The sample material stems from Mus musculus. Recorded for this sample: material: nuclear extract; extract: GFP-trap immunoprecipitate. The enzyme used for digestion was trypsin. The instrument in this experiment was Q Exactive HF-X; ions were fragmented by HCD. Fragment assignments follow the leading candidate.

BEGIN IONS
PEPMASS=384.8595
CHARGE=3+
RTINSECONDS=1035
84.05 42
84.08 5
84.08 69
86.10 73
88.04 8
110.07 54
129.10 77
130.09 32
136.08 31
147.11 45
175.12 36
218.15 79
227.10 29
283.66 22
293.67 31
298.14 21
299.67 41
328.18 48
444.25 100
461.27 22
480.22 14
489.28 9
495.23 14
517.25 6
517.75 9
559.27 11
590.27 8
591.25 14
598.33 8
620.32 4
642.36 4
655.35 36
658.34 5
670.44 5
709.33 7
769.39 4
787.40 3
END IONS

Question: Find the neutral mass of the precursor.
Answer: Neutral mass: 1151.557 Da; formula: (m/z − 1.00728) × 3.

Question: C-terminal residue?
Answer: The residue is lysine (K).

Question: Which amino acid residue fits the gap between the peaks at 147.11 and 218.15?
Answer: The gap comes to 71.04. The residue that fits is alanine (A), residue mass 71.04.

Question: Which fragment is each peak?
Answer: 147.11: y1; 218.15: y2; 444.25: y4; 559.27: y5; 658.34: y6; 495.23: b4; 709.33: b6; 129.10: y1-H2O; 130.09: y1-NH3; 517.25: y9-H2O(2+); 517.75: y9-NH3(2+); 298.14: int(PEA); 480.22: int(HQVD); 84.05: Imm-E-H2O; 84.08: Imm-K-NH3; 88.04: Imm-D; 110.07: Imm-H

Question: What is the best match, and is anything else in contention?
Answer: TQHQVDPEAK [firm]